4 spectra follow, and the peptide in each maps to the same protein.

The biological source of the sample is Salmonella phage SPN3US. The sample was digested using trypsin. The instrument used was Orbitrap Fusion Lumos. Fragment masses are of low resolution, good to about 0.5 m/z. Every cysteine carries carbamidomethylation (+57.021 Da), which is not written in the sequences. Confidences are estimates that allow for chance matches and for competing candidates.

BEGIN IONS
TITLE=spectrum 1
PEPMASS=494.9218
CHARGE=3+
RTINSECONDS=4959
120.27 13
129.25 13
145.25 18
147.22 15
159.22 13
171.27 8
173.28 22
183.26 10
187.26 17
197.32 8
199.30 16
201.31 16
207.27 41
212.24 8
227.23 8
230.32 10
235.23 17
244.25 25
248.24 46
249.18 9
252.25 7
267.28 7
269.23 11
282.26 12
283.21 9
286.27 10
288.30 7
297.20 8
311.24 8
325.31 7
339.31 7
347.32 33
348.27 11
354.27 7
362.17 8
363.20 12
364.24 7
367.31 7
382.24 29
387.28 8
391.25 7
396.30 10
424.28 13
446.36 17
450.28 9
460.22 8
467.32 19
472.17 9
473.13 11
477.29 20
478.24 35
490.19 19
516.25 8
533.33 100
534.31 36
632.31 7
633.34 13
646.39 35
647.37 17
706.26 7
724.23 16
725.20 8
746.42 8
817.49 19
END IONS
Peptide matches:
* SFQDMDLISVVTK (99%)
Peak identities:
  120.27 immonium F
  147.22 y1+
  207.27 a2+
  235.23 b2+
  248.24 y2+
  267.28 y5++
  347.32 y3+
  363.20 b3+
  446.36 y4+
  450.28 a4+
  460.22 b4-H2O+
  478.24 b4+
  533.33 y5+
  534.31 y5+ 13C
  646.39 y6+
  647.37 y6+ 13C
  706.26 b6-H2O+
  724.23 b6+
  725.20 b6+ 13C

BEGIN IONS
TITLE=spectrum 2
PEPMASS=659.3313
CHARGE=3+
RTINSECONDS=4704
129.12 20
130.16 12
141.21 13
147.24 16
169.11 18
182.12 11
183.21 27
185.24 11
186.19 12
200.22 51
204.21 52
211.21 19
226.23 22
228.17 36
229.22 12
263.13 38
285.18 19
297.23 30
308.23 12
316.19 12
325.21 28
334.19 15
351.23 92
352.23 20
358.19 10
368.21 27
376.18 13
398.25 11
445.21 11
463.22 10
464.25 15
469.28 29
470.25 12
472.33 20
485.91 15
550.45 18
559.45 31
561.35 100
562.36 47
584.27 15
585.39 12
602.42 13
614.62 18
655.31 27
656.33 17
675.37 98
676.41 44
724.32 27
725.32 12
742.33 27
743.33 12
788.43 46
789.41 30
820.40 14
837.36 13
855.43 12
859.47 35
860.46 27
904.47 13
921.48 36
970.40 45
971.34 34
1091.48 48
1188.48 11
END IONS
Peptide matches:
* APQATGESLDM[+15.9949]AINPIFGK (98%)
Peak identities:
  129.12 y1-H2O+
  147.24 y1+
  169.11 b2+
  186.19 y2-H2O+
  204.21 y2+
  297.23 b3+
  334.19 y3-NH3+
  351.23 y3+
  352.23 y3+ 13C
  368.21 b4+
  464.25 y4+
  469.28 b5+
  470.25 b5+ 13C
  485.91 b10++
  550.45 b11-H2O++
  559.45 b11++
  561.35 y5+
  562.36 y5+ 13C
  655.31 b7+
  675.37 y6+
  676.41 y6+ 13C
  724.32 b8-H2O+
  742.33 b8+
  743.33 b8+ 13C
  788.43 y7+
  789.41 y7+ 13C
  855.43 b9+
  859.47 y8+
  904.47 y17++
  970.40 b10+
  971.34 b10+ 13C
  1188.48 b12+

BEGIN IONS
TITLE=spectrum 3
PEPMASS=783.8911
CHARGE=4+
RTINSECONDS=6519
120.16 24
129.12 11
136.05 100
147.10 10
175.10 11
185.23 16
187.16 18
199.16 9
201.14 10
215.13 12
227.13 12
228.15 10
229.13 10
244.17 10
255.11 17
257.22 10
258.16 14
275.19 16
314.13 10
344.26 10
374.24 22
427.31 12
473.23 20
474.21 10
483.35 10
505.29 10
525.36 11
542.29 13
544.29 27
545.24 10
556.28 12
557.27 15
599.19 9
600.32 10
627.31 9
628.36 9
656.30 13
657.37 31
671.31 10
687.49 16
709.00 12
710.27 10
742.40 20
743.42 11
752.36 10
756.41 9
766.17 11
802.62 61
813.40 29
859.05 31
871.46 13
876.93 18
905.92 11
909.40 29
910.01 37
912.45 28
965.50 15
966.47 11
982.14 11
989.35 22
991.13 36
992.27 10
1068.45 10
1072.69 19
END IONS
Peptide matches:
* ETTNNGQEDYYTITELFNKDVLAVVQK (99%)
Peak identities:
  120.16 immonium F
  136.05 immonium Y
  147.10 y1+
  275.19 y2+
  314.13 b3-H2O+
  374.24 y3+
  473.23 y4+
  544.29 y5+
  545.24 y5+ 13C
  557.27 y10++
  599.19 b6-H2O+
  657.37 y6+
  687.49 y12++
  752.36 y13++
  756.41 y7+ or b13-H2O++
  802.62 y14++
  859.05 y15++
  871.46 y8+
  910.01 y16++
  989.35 b9+
  991.13 y17++
  1072.69 y18++

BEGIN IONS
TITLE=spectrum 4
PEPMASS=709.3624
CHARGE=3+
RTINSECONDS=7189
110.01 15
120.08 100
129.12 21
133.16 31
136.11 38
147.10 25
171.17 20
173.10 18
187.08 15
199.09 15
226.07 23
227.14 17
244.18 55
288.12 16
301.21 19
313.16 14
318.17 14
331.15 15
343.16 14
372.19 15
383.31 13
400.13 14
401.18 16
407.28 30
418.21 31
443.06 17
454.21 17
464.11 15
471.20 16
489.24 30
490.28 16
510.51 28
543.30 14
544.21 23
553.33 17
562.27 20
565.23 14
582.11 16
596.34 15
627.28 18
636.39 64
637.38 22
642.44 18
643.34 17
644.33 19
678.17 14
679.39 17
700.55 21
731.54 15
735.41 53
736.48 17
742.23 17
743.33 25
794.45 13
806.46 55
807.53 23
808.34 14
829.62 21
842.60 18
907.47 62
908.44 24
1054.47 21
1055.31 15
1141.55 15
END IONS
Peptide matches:
* DQNGEVVAATSFTAVFASALK (99%)
Peak identities:
  120.08 immonium F
  129.12 y1-H2O+
  147.10 y1+
  226.07 b2-H2O+
  244.18 b2+
  313.16 y3-H2O+
  331.15 y3+
  401.18 y4-NH3+
  407.28 b8++
  418.21 y4+
  454.21 y9++
  489.24 y5+
  544.21 b5+
  636.39 y6+
  637.38 y6+ 13C
  735.41 y7+
  736.48 y7+ 13C
  742.23 b7+
  806.46 y8+
  807.53 y8+ 13C
  907.47 y9+
  908.44 y9+ 13C
  1054.47 b11-H2O+ or y10+
  1141.55 y11+

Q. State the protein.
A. Uncharacterized protein (SPN3US_0022, G5DEB5).

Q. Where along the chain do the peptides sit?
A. ETTNNGQEDYYTITELFNKDVLAVVQK (123-149), DQNGEVVAATSFTAVFASALK (427-447), SFQDMDLISVVTK (483-495), APQATGESLDMAINPIFGK (538-556).

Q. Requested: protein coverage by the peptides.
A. In residues: 80 of 617, or 13%.